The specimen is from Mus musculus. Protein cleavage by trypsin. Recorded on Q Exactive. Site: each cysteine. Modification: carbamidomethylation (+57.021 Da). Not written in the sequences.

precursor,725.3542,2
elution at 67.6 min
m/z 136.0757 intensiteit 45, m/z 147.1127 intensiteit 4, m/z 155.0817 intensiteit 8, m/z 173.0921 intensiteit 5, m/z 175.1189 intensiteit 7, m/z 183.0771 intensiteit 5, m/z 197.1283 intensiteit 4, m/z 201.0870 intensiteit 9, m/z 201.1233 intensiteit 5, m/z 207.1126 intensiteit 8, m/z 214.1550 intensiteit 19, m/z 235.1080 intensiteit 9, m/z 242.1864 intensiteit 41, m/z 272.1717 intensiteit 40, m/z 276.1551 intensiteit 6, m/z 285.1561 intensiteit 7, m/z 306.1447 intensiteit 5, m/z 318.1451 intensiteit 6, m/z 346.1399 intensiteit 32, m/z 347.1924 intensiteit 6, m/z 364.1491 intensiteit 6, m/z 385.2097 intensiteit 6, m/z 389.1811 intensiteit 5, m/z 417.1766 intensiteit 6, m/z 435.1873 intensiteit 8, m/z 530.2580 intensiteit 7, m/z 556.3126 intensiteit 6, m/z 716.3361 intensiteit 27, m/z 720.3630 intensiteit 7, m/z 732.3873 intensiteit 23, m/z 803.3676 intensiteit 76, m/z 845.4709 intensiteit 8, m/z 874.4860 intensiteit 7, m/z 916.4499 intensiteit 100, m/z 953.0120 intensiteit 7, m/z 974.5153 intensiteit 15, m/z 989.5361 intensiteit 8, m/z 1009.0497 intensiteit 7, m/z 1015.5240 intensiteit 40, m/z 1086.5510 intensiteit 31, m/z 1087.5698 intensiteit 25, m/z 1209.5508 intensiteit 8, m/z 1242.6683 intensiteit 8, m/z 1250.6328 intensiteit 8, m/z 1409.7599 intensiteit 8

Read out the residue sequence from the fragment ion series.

Precursor neutral mass is 1448.694 Da (m/z 725.3542, charge state 2+).

y series, read from the C-terminus, beginning at water plus a proton (19.018):
y1 175.1189: +156.1011 = R
y2 272.1717: +97.0528 = P
y4 530.2580: +258.0863 = tentatively E + E
y5 716.3361: +186.0781 = W
y6 803.3676: +87.0315 = S
y7 916.4499: +113.0823 = L/I
y8 1015.5240: +99.0741 = V
y9 1086.5510: +71.0270 = A
From the end of the y ladder to the whole peptide (MH+): 363.15 = a gap of unknown composition

b series, read from the N-terminus, beginning at a proton (1.007):
b2 201.0870: +200.0797 = possibly A + E (order not shown)
b3 364.1491: +163.0621 = Y
b4 435.1873: +71.0382 = A

Partial sequence: <200.0797>YAVLSW<258.0863>PR. Each L may be isoleucine.

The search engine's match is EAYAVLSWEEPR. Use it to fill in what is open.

EA accounts for the 200.0797 gap (calc. 200.080).
EE accounts for the 258.0863 gap (calc. 258.085).
Total: 1448.694 Da calculated, 1448.694 Da from the precursor.

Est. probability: 99%
Assignments: 916.4499: y7, 803.3676: y6, 136.0757: Y immonium, 272.1717: y2, 1015.5240: y8, 346.1399: b3-H2O, 1086.5510: y9, 716.3361: y5, 201.0870: b2, 235.1080: int(AY), 435.1873: b4, 207.1126: int(AY-CO), 530.2580: y4, 175.1189: y1, 364.1491: b3, 417.1766: b4-H2O, 201.1233: int(LS), 183.0771: b2-H2O, 173.0921: a2, 306.1447: int(AYA)